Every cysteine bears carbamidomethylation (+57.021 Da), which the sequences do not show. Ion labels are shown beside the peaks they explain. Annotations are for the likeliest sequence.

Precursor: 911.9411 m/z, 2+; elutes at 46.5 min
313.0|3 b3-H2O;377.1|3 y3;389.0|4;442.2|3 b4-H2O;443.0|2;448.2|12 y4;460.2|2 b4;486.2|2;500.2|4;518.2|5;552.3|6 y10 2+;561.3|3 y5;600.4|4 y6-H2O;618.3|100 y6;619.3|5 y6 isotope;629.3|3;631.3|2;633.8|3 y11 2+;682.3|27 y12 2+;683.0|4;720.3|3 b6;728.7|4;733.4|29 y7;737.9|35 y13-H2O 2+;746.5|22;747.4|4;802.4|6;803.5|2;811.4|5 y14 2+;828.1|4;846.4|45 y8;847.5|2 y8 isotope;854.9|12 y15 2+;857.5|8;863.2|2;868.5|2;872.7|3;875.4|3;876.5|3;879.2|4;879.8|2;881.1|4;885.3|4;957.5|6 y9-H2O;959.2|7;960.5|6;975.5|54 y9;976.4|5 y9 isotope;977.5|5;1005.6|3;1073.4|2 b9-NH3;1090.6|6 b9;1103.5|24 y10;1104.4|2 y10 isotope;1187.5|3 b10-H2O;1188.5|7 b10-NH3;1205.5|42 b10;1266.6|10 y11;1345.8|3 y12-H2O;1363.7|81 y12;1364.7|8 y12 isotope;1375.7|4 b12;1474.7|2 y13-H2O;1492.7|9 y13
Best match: NSEEPYKEIDGIATTR (99%)
Formula: C77H123N21O30
Calculated mass: 1821.8745 Da
Intensity explained: 82%
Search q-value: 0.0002
Precursor neutral mass: 1821.868 Da

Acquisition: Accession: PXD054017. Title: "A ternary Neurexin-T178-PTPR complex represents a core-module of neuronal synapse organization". Species in the dataset: Mus musculus and Rattus norvegicus. Multi-epitope affinity purifications with many antibodies against synaptic proteins, using solubilized mouse brain membranes, were analysed by label-free MS to map trans-synaptic protein networks; IgG and target-knockout APs serve as negative controls. Knockdown of the tetraspanin T178B in cultured neurons tested its role in the Neurexin-T178-PTPR core module. Conditions of this sample: material: brain membrane fraction; treatment: affinity purification with anti-NRX1-3; method: Orbitrap Elite, CID top10. Proteins were subjected to digestion with trypsin. Fragmentation method: CID. Fragment tolerance: 0.5 m/z.